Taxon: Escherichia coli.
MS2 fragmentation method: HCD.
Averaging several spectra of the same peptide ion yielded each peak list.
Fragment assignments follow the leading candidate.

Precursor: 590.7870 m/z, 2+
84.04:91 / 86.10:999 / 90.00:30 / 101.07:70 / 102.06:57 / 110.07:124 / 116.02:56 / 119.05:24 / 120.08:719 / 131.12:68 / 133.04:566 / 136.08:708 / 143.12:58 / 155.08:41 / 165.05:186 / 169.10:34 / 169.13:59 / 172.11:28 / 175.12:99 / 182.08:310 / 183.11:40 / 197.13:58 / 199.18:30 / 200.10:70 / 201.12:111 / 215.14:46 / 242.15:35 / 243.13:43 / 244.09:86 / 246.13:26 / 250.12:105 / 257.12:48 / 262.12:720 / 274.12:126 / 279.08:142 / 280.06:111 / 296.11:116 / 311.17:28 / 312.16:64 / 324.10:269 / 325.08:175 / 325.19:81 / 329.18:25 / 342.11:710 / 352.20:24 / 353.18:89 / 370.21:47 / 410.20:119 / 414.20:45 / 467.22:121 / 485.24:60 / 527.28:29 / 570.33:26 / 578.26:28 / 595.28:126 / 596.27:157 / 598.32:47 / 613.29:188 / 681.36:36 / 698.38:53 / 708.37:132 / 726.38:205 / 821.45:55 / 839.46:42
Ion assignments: {"182.08": "y1", "342.11": "y2", "200.10": "b2", "257.12": "b3", "370.21": "b4", "613.29": "b7", "726.38": "b8", "839.46": "b9", "324.10": "y2-H2O", "352.20": "b4-H2O", "353.18": "b4-NH3", "410.20": "b5-NH3", "467.22": "b6-NH3", "595.28": "b7-H2O", "596.27": "b7-NH3", "708.37": "b8-H2O", "821.45": "b9-H2O", "101.07": "a1", "172.11": "a2", "698.38": "a8", "215.14": "int(EI-CO)", "242.15": "int(AGL)", "243.13": "int(EI)", "244.09": "int(GGE)", "246.13": "int(IC(cam)-CO)", "274.12": "int(IC(cam))", "84.04": "E-H2O immonium", "86.10": "L/I immonium", "102.06": "E immonium", "133.04": "C(cam) immonium", "136.08": "Y immonium"}
Shortlist:
* QAGLGGEIIC(cam)Y - very high
Elemental formula: C51H81N13O17S; Monoisotopic mass: 1179.5594 Da; Explained intensity: 61%; Bond coverage: 7 of 10; Protein: Small ribosomal subunit protein uS8 (rpsH, P0A7W7); Residues: 118-128; Species: Escherichia coli